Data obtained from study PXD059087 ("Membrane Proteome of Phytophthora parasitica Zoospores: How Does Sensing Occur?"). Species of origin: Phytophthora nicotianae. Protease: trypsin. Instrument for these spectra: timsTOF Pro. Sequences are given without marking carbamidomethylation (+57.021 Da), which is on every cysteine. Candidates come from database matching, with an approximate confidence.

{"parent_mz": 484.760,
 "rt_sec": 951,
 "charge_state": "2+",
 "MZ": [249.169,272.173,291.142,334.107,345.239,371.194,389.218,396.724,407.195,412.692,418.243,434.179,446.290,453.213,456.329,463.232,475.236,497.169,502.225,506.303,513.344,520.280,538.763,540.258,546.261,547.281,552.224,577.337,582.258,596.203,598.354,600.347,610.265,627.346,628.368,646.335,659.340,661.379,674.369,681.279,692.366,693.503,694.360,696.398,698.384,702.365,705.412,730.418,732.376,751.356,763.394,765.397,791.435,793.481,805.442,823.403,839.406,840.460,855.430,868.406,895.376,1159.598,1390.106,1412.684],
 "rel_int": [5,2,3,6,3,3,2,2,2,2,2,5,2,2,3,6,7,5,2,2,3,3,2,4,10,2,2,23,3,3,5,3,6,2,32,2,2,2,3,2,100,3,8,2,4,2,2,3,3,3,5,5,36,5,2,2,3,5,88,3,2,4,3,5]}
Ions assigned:
506.303 → y4
577.337 → y5
692.366 → y6
855.430 → y7
610.265 → b5
513.344 → y5-CH4SO
628.368 → y6-CH4SO
791.435 → y7-CH4SO
546.261 → b5-CH4SO
659.340 → b6-CH4SO
582.258 → a5
334.107 → internal DAM(ox)
497.169 → internal YDAM(ox)
Top candidate: IYDAM(ox)IVK (prob. 0.99)
Modified residues: oxidation on M5 | Molecular formula: C44H73N9O13S | Calculated mass: 967.5049 Da